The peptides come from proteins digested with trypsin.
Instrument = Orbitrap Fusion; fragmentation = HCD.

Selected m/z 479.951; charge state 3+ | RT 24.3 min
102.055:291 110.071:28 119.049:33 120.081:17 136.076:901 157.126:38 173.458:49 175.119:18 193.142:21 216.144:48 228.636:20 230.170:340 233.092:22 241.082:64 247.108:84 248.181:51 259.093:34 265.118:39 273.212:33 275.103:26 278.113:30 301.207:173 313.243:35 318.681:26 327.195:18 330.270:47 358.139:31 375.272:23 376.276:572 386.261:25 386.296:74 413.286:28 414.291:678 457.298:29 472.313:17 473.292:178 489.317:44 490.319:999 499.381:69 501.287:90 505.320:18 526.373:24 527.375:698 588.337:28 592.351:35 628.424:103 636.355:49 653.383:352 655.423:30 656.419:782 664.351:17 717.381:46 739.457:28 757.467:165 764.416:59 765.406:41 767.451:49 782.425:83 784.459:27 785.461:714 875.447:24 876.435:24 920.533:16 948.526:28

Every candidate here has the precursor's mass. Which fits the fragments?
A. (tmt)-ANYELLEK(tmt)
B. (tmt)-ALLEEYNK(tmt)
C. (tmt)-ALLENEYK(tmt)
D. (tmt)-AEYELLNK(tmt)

Answer: B, (tmt)-ALLEEYNK(tmt). How many b and y ions match? 3 for A, 11 for B, 6 for C and 4 for D.

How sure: almost certain
Explained peaks: {"490.319": "y2", "136.076": "Imm-Y", "656.419": "b4", "785.461": "b5", "527.375": "b3", "414.291": "b2", "376.276": "y1", "653.383": "y3", "230.170": "cleaved tag", "102.055": "Imm-E", "473.292": "y2-NH3", "301.207": "b1", "757.467": "a5", "628.424": "a4", "782.425": "y4", "386.296": "a2", "499.381": "a3", "241.082": "EE-H2O internal", "764.416": "y4-H2O", "767.451": "b5-H2O", "636.355": "y3-NH3", "259.093": "EE internal", "273.212": "a1", "278.113": "YN internal", "948.526": "b6", "318.681": "y3-NH3 2+", "327.195": "y3 2+", "920.533": "a6"}